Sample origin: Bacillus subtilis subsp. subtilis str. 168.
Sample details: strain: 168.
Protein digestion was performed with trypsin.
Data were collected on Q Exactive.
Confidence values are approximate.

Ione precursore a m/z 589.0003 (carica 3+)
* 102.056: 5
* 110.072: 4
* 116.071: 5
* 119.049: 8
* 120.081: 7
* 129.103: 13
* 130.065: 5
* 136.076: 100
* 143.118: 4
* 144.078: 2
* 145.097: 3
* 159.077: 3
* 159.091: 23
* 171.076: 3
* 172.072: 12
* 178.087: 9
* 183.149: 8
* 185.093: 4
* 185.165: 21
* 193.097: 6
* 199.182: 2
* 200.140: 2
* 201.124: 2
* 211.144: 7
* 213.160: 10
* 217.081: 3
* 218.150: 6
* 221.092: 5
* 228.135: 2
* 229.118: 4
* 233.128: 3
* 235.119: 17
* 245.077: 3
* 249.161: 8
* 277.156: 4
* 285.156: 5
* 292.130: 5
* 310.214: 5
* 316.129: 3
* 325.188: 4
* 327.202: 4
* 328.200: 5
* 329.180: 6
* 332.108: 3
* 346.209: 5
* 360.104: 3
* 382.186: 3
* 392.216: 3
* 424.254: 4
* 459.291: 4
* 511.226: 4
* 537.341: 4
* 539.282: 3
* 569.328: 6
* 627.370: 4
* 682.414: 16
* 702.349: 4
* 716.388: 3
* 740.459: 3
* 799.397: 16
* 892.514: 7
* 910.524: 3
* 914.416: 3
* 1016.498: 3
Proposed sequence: VLNPIVIGNENE(+14.02)IQAK
Probability: 65%
Lower-ranked matches: VLNPIVIGNE(+14.02)NEIQAK (5%); something unlisted (30%)
Positional isomers that this scan does not fully resolve.
Neutral mass: 1763.979 Da
Peak assignments under the best match:
- a2, 185.165
- y1-H2O, 129.103
- b2, 213.160
- y2, 218.150
- y3-NH3, 329.180
- imm. E, 102.056
- y3-H2O, 328.200
- y3, 346.209
- b3, 327.202
- y4, 459.291
- b4, 424.254
- b5, 537.341
- y9, 1016.498
- y6, 716.388
- y2-H2O, 200.140
- y2-NH3, 201.124